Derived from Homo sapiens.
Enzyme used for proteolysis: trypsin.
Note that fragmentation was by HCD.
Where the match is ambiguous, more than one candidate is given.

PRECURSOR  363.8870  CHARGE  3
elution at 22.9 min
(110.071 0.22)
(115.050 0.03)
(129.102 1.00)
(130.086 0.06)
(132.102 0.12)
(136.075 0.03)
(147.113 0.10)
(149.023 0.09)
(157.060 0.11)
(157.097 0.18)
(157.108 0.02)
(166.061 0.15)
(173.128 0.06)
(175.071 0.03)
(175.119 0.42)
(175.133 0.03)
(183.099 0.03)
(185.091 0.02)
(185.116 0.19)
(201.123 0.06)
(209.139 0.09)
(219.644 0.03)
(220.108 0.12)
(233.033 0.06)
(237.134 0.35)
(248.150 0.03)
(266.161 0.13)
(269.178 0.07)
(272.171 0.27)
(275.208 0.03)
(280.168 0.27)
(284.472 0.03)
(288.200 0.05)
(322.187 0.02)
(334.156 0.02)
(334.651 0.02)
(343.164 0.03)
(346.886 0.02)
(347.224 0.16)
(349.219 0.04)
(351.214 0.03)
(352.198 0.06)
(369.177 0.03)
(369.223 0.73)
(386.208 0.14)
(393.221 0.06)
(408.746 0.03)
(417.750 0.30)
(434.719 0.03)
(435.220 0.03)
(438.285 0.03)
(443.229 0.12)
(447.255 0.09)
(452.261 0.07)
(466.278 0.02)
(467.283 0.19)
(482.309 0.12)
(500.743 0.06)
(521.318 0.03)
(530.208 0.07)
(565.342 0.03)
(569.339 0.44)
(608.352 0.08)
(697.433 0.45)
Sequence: GVVHKSLPPR, probability 0.99
PTMs: none
Calculated monoisotopic mass: 1088.6455 Da
Mass error: -5.8 ppm
Share of listed intensity explained: 70%
Backbone bonds with an ion: 8 of 9
Protein: AP-1 complex subunit beta-1 (AP1B1, Q10567)
Location: 587-596
Identified fragments: 110.07 -> imm H, 129.10 -> a2, 157.10 -> b2, 157.11 -> y1-H2O, 173.13 -> int(SL-CO), 175.12 -> y1, 185.12 -> y3++, 201.12 -> int(SL), 209.14 -> int(VH-CO), 237.13 -> int(VH), 266.16 -> int(HK), 272.17 -> y2, 349.22 -> y6++, 351.21 -> y3-H2O, 352.20 -> y3-NH3, 369.22 -> y3, 393.22 -> b4, 408.75 -> y7-H2O++, 417.75 -> y7++, 452.26 -> int(VHKS), 466.28 -> int(HKSL), 467.28 -> y8++, 482.31 -> y4, 521.32 -> b5, 569.34 -> y5, 608.35 -> b6, 697.43 -> y6